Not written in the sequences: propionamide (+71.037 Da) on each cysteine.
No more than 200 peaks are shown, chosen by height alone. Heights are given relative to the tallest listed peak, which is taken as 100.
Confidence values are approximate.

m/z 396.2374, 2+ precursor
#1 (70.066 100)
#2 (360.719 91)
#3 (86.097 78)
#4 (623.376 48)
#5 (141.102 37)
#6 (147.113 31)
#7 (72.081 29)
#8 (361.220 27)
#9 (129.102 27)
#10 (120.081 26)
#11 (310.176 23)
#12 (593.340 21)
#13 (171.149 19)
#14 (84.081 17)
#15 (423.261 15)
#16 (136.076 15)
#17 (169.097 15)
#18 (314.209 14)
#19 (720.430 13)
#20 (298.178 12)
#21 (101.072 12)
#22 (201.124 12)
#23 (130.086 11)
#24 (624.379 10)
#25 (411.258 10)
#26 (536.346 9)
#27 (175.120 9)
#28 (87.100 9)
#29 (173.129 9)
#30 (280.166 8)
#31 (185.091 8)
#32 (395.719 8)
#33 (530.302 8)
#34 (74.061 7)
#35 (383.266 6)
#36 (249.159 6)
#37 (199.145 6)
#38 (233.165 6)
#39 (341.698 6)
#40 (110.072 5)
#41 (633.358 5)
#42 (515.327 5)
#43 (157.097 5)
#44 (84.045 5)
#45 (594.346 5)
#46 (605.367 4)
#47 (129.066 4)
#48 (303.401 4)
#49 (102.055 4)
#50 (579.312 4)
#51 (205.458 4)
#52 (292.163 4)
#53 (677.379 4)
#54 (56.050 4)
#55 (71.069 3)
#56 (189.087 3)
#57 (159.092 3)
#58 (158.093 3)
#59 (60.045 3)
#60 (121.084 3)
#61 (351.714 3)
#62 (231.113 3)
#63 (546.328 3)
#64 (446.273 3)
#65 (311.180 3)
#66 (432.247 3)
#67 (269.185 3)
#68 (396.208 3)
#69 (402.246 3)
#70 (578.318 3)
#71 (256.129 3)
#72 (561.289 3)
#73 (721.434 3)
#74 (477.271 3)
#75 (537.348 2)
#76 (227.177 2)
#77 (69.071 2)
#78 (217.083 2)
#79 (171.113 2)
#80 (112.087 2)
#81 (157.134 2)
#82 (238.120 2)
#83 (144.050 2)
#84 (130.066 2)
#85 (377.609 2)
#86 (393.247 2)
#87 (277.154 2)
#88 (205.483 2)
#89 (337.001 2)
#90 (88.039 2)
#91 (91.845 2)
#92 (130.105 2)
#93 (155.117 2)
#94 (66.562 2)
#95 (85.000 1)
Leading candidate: APSLLYK (99%)
Formula: C38H62N8O10 | Calculated monoisotopic mass: 790.4589 Da | Bond coverage: 6 of 6 | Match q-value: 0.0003 | Protein's organism: Homo sapiens | Observed mass: 790.460 Da | Stretches of unproven order: none
Identified fragments:
- 70.066: immonium P
- 360.719: y6++
- 86.097: immonium L/I
- 623.376: y5
- 141.102: a2
- 147.113: y1
- 361.220: y6++ isotope
- 129.102: y1-H2O
- 310.176: y2
- 84.081: immonium K-NH3
- 423.261: y3
- 136.076: immonium Y
- 169.097: b2
- 314.209: int SLL
- 720.430: y6
- 298.178: int PSL
- 201.124: int SL
- 130.086: y1-NH3
- 624.379: y5 isotope
- 411.258: int PSLL
- 536.346: y4
- 87.100: immonium L/I isotope
- 173.129: int SL-CO
- 280.166: int PSL-H2O
- 185.091: int PS
- 249.159: int LY-CO
- 157.097: int PS-CO
- 605.367: y5-H2O
- 71.069: immonium P isotope
- 60.045: immonium S
- 351.714: y6-H2O++
- 311.180: y2 isotope
- 256.129: b3
- 721.434: y6 isotope
- 477.271: int SLLY
- 537.348: y4 isotope
- 227.177: int LL
- 238.120: b3-H2O
- 277.154: int LY
- 130.105: y1-H2O isotope

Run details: This sample is of Homo sapiens origin. Sample conditions: material: anti-Flag immunoprecipitate from whole-cell lysate; extract: Flag affinity pull-down, SDS-PAGE gel bands. Digest: trypsin. Measured on Q Exactive HF (HCD).